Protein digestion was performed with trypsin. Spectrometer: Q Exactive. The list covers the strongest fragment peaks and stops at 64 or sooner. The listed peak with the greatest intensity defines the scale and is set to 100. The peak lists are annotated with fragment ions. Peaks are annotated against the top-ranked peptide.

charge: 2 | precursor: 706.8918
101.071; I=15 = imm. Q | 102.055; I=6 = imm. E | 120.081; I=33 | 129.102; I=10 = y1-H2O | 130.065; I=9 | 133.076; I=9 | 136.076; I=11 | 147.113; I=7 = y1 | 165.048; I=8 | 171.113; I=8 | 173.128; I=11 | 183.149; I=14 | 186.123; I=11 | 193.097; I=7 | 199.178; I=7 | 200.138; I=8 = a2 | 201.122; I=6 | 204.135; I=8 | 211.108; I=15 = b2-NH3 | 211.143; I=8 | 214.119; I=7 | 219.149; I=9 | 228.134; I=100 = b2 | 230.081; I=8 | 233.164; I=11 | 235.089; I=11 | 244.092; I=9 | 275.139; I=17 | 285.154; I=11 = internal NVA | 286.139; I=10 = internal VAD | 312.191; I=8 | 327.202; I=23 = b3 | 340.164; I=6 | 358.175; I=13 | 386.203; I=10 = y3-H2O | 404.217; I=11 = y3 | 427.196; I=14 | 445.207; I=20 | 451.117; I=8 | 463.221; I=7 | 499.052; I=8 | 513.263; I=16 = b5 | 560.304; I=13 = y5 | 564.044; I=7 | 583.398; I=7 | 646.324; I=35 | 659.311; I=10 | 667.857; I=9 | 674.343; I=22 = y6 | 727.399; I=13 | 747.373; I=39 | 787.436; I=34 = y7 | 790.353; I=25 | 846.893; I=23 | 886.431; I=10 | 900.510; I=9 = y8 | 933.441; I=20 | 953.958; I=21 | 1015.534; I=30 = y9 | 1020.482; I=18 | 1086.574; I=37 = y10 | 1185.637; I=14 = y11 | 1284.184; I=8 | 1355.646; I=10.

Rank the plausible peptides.
- INVADIINGVQEK	confident, 99%

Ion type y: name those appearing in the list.
y1, y3, y5, y6, y7, y8, y9, y10 and y11.

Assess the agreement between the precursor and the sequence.
+1.4 ppm, based on a calculated m/z of 706.8908.

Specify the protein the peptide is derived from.
Alpha-1,6-mannosylglycoprotein 6-beta-N-acetylglucosaminyltransferase A (Mgat5, Q8R4G6), residues 131 to 143.